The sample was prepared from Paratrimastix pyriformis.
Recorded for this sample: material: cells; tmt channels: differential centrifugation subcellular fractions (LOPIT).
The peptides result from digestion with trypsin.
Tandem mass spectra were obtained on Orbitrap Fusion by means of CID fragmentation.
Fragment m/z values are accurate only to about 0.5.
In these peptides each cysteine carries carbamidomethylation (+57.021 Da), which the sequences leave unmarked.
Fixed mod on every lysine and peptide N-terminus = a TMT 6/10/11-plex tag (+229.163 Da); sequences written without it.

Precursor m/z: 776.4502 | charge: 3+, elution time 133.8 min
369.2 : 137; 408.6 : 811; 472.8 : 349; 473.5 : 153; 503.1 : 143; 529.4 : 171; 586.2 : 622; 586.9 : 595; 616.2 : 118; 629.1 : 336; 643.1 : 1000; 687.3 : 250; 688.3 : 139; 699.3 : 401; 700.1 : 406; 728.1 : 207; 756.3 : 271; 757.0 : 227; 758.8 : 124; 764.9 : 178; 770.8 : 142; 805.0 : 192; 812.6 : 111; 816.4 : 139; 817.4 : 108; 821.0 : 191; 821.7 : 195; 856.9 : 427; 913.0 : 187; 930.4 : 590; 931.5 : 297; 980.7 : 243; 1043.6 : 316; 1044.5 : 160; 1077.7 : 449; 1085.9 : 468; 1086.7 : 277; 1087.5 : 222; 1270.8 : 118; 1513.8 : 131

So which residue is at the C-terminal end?
Residue: arginine (R).

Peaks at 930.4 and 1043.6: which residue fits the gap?
Difference 113.2, in line with leucine or isoleucine (L/I) (residue mass 113.1).

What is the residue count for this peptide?
Residues: 16.

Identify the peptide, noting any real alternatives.
LKDEINLLNEAIQAER, 0.99

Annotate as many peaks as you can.
y4	503.1
y5	616.2
y6	687.3
y7	816.4
y8	930.4
y9	1043.6
y11	1270.8
y13++	757.0
b4++	472.8
b5++	529.4
b6++	586.2
b7++	643.1
b8++	699.3
b9++	756.3
b10++	821.0
b11++	856.9
b12++	913.0
b3++ or y7++	408.6
precursor-H2O+++	770.8
y6 isotope	688.3
y8 isotope	931.5
y9 isotope	1044.5

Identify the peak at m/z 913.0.
m/z 913.0 is due to b12++, that is, the first 12 residues (LKDEINLLNEAI), charge 2+.

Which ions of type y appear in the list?
y4, y5, y6, y7, y8, y9, y11 and y13.

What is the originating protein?
IQ calmodulin-binding motif protein (PAPYR_3315, A0ABQ8UPU4), residues 718 to 733.

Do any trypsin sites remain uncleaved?
Yes, 1: after K2.